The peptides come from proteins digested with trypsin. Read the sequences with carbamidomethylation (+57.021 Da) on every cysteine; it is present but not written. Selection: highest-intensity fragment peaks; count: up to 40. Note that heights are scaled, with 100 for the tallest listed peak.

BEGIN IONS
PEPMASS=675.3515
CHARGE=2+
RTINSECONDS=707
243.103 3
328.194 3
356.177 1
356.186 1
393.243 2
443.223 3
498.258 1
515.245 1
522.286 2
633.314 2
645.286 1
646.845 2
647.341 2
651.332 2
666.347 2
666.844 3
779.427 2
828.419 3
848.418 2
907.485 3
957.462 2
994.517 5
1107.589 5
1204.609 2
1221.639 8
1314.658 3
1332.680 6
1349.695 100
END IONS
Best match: GANLSQKEEFVK
Estimated probability: 99%
Molecular formula: C59H96N16O20; Calculated monoisotopic mass: 1348.6987 Da; Matched intensity: 90%; Bond coverage: 9 of 11
Peaks accounted for: p+ = 1349.695; y10+ = 1221.639; y8+ = 994.517; y9+ = 1107.589; b5+ = 443.223; y7+ = 907.485; b8+ = 828.419; p-NH3++ = 666.844; a4+ = 328.194; y11++ isotope = 647.341; b9+ = 957.462; p-H2O++ = 666.347; y5-H2O+ = 633.314; y4+ = 522.286; y6+ = 779.427; y3+ = 393.243; y5+ = 651.332; y10-NH3+ = 1204.609; y11++ = 646.845; int. QKEE = 515.245; b4+ = 356.186